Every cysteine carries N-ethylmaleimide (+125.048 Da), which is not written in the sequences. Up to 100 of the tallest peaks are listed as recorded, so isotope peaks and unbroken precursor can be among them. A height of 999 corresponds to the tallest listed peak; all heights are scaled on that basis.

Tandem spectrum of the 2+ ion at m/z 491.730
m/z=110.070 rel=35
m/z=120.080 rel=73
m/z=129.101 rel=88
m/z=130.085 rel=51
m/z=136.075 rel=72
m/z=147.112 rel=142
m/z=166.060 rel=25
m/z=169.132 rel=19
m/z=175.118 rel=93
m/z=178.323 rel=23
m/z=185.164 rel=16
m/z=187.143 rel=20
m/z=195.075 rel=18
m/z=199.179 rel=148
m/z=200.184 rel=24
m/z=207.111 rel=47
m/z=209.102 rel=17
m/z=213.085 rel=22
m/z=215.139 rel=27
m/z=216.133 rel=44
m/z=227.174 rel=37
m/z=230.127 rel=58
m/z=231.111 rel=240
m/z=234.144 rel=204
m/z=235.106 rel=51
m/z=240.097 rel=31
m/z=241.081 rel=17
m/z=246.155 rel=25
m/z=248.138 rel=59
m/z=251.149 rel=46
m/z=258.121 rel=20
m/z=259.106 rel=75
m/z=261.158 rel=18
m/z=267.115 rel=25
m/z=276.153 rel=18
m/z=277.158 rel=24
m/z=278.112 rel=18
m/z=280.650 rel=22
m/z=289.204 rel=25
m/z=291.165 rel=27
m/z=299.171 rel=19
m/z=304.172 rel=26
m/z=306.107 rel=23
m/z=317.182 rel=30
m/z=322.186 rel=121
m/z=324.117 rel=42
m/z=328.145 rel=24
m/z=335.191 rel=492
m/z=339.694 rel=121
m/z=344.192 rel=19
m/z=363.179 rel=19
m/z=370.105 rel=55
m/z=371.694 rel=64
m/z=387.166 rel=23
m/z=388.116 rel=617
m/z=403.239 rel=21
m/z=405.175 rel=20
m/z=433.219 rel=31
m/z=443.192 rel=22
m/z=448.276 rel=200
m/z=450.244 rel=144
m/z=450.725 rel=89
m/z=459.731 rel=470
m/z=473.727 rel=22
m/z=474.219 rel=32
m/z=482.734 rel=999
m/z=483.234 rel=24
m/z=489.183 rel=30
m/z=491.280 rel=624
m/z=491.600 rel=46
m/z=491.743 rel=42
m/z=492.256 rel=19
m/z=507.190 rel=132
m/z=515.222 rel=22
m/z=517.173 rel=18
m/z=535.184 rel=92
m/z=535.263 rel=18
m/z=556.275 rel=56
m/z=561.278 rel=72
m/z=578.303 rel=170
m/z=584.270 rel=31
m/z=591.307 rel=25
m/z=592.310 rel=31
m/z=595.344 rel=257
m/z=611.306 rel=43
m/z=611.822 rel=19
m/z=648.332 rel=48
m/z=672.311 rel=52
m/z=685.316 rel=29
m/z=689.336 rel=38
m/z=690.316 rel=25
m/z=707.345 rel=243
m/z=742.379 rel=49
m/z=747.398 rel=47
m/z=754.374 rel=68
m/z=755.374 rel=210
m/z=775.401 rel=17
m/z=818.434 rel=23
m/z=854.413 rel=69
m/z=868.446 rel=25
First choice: (pyro)-EEM(ox)FITSK, 75%; anything else, 25%
Precursor neutral mass: 981.445 Da
Peak assignments: 388.116 is b3; 335.191 is y3; 459.731 is precursor-CH4SO 2+; 595.344 is y5; 234.144 is y2; 448.276 is y4; 147.112 is y1; 507.190 is a4; 339.694 is y6-CH4SO 2+; 535.184 is b4; 129.101 is y1-H2O; 120.080 is imm(F); 371.694 is y6 2+; 370.105 is b3-H2O; 130.085 is y1-NH3; 742.379 is y6; 216.133 is y2-H2O; 324.117 is b3-CH4SO; 584.270 is b5-CH4SO; 317.182 is y3-H2O; 685.316 is b6-CH4SO; 215.139 is internal IT; 213.085 is a2; 187.143 is internal IT-CO; 363.179 is y6-NH3 2+; 517.173 is b4-H2O; 261.158 is internal FI; 241.081 is b2

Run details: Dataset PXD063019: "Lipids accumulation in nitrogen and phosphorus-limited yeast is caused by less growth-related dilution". Species listed for the study: Yarrowia lipolytica and Rhodotorula toruloides. Sample details: strain: IFO0880; material: cells; method: label-free data-dependent acquisition, Orbitrap Fusion Lumos. Digestion of the proteins employed trypsin. Which fragmentation method? HCD.